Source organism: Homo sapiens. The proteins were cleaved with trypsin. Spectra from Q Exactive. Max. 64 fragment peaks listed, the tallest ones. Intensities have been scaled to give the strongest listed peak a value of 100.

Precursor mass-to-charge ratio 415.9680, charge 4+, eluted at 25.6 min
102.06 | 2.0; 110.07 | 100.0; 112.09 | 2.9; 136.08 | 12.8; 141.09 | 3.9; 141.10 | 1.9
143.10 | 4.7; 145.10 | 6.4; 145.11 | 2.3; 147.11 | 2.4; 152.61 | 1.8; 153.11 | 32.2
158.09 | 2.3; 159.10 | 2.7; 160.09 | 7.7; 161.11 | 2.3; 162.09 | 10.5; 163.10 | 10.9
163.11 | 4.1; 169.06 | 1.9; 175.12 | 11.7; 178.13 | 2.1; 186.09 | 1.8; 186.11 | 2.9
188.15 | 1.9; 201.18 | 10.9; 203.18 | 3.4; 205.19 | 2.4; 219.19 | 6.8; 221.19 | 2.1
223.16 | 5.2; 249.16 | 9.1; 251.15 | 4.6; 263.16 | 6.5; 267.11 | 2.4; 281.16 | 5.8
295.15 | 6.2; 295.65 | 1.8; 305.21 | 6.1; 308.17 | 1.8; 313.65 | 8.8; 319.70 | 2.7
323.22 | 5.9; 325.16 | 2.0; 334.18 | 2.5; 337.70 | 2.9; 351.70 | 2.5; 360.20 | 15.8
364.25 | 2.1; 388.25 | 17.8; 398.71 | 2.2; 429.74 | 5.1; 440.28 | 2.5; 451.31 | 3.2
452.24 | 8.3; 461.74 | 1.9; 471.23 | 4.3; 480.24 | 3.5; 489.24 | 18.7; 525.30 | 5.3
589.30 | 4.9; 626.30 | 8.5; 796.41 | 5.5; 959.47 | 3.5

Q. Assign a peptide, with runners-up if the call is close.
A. [iTRAQ8plex]-M[Oxidation]HLYGLHEGQR, probability 99%

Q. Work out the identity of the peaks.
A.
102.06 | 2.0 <E immonium>; 110.07 | 100.0 <H immonium>; 112.09 | 2.9 <R-NH3 immonium>; 136.08 | 12.8 <Y immonium>; 141.09 | 3.9 <unknown>; 141.10 | 1.9 <unknown>
143.10 | 4.7 <unknown>; 145.10 | 6.4 <unknown>; 145.11 | 2.3 <unknown>; 147.11 | 2.4 <unknown>; 152.61 | 1.8 <unknown>; 153.11 | 32.2 <unknown>
158.09 | 2.3 <y(1)-NH3>; 159.10 | 2.7 <unknown>; 160.09 | 7.7 <unknown>; 161.11 | 2.3 <unknown>; 162.09 | 10.5 <unknown>; 163.10 | 10.9 <unknown>
163.11 | 4.1 <unknown>; 169.06 | 1.9 <unknown>; 175.12 | 11.7 <y(1)>; 178.13 | 2.1 <unknown>; 186.09 | 1.8 <GQ internal>; 186.11 | 2.9 <unknown>
188.15 | 1.9 <unknown>; 201.18 | 10.9 <unknown>; 203.18 | 3.4 <unknown>; 205.19 | 2.4 <unknown>; 219.19 | 6.8 <unknown>; 221.19 | 2.1 <unknown>
223.16 | 5.2 <HL-CO internal>; 249.16 | 9.1 <unknown>; 251.15 | 4.6 <HL internal>; 263.16 | 6.5 <unknown>; 267.11 | 2.4 <HE internal>; 281.16 | 5.8 <unknown>
295.15 | 6.2 <b(2)^2>; 295.65 | 1.8 <unknown>; 305.21 | 6.1 <unknown>; 308.17 | 1.8 <GLH internal>; 313.65 | 8.8 <y(5)^2>; 319.70 | 2.7 <unknown>
323.22 | 5.9 <unknown>; 325.16 | 2.0 <unknown>; 334.18 | 2.5 <LYG internal>; 337.70 | 2.9 <unknown>; 351.70 | 2.5 <b(3)^2>; 360.20 | 15.8 <y(3)>
364.25 | 2.1 <unknown>; 388.25 | 17.8 <unknown>; 398.71 | 2.2 <y(7)^2>; 429.74 | 5.1 <unknown>; 440.28 | 2.5 <unknown>; 451.31 | 3.2 <unknown>
452.24 | 8.3 <b(1)>; 461.74 | 1.9 <b(5)^2>; 471.23 | 4.3 <y(4)-H2O>; 480.24 | 3.5 <y(8)^2>; 489.24 | 18.7 <y(4)>; 525.30 | 5.3 <unknown>
589.30 | 4.9 <b(2)>; 626.30 | 8.5 <y(5)>; 796.41 | 5.5 <y(7)>; 959.47 | 3.5 <y(8)>

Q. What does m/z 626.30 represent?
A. m/z 626.30 is y(5): the last 5 residues (HEGQR), charge 1+.

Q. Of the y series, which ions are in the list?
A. y1, y3, y4, y5, y7 and y8.

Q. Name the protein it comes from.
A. Tenascin-X (TNXB, P22105), residues 1438 to 1448.

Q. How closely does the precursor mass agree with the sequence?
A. Error in ppm: -1.8 (calculated m/z 415.9687).